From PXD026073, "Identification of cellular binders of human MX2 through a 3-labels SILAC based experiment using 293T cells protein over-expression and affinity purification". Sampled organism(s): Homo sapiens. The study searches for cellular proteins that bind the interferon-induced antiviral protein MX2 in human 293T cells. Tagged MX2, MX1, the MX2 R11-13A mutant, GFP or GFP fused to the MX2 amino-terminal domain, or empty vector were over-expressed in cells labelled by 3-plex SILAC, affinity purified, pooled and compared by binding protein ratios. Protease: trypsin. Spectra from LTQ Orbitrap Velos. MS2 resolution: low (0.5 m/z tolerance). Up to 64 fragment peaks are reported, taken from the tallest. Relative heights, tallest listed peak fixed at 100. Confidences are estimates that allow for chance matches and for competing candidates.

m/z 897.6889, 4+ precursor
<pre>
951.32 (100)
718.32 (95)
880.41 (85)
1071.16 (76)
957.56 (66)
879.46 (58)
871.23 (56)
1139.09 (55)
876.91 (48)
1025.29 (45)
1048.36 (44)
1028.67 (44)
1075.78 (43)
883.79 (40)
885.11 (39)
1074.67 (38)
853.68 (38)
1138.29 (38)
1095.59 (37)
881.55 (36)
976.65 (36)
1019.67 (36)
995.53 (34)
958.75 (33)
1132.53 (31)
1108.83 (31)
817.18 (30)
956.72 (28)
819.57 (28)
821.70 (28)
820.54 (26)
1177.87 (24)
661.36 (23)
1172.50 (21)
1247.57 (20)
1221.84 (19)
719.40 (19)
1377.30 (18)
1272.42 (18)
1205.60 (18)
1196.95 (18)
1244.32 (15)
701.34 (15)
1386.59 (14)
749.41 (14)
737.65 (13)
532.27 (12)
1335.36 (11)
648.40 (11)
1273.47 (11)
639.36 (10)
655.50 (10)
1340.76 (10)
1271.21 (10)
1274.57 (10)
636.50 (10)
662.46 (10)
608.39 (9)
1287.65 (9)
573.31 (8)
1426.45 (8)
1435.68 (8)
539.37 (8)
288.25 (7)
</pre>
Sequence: no peptide assigned
Observed mass: 3586.726 Da